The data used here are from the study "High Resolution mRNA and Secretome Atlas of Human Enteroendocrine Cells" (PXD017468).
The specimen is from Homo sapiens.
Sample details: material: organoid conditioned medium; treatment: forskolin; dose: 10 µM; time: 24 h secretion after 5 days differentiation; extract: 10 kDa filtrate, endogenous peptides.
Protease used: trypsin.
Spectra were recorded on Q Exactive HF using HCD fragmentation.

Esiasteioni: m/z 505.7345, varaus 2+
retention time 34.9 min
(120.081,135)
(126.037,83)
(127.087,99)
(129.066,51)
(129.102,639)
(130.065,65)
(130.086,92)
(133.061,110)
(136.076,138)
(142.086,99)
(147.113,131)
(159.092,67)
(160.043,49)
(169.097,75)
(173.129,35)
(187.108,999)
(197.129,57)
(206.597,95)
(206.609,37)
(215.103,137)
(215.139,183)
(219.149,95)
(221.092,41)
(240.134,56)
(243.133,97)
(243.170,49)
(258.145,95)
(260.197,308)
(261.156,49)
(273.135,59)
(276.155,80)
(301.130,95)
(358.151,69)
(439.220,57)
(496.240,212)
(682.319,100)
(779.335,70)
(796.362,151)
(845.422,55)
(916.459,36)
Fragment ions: y1-H2O at 129.102, y1-NH3 at 130.086, imm. Y at 136.076, y1 at 147.113, imm. W at 159.092, a2 at 187.108, b2 at 215.103, int. GY at 221.092, y2-H2O at 258.145, int. NW-CO at 273.135, y2 at 276.155, int. NW at 301.130, int. NWG at 358.151, y3 at 439.220, y4 at 496.240, y5 at 682.319, y6-NH3 at 779.335, y6 at 796.362
Candidate: DVNWGYEK
P(correct): 0.99
Mods: none
Chemical formula: C46H63N11O15
Theoretical neutral mass: 1009.4505 Da
Error: +3.9 ppm
Share of listed intensity explained: 63%
Cleavages seen: 6 of 7
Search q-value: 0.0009
Protein match: Secretogranin-1 (CHGB, P05060)
Protein positions: 579-586
Protein's organism: Homo sapiens
Observed mass: 1009.454 Da
Termini: one end was not made by the enzyme
Residues whose order the peaks leave open: D1-V2